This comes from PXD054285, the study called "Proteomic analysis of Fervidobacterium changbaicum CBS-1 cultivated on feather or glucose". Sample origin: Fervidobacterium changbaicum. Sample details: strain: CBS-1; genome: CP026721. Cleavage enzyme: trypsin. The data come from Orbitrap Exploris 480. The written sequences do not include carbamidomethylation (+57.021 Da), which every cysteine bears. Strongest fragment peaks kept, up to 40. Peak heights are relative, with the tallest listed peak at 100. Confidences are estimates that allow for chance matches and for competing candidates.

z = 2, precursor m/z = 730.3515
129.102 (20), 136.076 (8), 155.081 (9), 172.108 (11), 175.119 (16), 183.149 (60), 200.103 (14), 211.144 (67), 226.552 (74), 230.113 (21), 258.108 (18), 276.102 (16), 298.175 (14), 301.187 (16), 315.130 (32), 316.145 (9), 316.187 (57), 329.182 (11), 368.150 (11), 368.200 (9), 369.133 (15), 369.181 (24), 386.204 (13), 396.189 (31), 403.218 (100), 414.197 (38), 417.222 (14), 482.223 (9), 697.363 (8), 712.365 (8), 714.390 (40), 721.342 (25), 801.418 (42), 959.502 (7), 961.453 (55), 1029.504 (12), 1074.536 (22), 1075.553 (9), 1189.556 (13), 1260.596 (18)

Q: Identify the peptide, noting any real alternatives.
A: QAADLCSPSLNQR
Confidence: secure

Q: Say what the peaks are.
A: 175.119: y1, 417.222: y3, 714.390: y6, 801.418: y7, 961.453: y8, 1074.536: y9, 1189.556: y10, 1260.596: y11, 200.103: b2, 697.363: y6-NH3, 368.150: b4-H2O, 482.223: b5-NH3, 172.108: a2, 721.342: prec-H2O++, 258.108: internal-AAD, 298.175: internal-PSL

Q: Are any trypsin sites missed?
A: No.

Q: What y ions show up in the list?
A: y1, y3, y6, y7, y8, y9, y10 and y11.